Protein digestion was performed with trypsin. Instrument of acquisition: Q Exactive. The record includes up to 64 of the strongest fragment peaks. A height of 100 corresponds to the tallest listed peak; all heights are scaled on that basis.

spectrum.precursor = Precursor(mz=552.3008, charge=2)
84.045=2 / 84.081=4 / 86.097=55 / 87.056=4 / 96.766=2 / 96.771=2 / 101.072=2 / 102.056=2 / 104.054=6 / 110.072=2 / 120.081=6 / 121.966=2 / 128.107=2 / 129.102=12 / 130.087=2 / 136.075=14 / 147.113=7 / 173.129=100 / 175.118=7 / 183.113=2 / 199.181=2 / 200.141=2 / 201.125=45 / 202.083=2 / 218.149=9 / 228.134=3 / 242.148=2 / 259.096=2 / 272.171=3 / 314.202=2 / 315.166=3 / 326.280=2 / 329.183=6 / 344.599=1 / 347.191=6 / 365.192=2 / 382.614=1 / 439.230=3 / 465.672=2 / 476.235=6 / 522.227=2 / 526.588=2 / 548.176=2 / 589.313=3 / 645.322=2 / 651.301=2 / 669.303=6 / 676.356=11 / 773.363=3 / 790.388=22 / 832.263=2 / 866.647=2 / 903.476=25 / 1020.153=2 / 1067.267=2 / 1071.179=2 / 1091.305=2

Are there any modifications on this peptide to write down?
Modifications to report: none.

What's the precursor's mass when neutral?
1102.587 Da, found by subtracting 1.00728 from the m/z and multiplying the difference by 2.

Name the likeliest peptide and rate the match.
SLLNSLEEAK (high, 99%)

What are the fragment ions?
84.045 Imm-E-H2O, 84.081 Imm-K-NH3, 86.097 Imm-L/I, 87.056 Imm-N, 102.056 Imm-E, 129.102 y1-H2O, 130.087 y1-NH3, 147.113 y1, 173.129 a2, 183.113 b2-H2O, 200.141 y2-H2O, 201.125 b2, 202.083 int. NS, 218.149 y2, 228.134 int. LN, 314.202 b3, 315.166 int. LNS, 329.183 y3-H2O, 347.191 y3, 476.235 y4, 589.313 y5, 676.356 y6, 773.363 y7-NH3, 790.388 y7, 903.476 y8

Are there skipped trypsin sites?
No missed sites.

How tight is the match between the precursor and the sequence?
Since the calculated m/z is 552.3008, the error works out to 0.0 ppm.

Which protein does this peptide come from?
Clusterin (Clu, P05371), residues 68 to 77.

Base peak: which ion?
m/z 173.129: a2, the first 2 residues (SL), charge 1+, minus CO.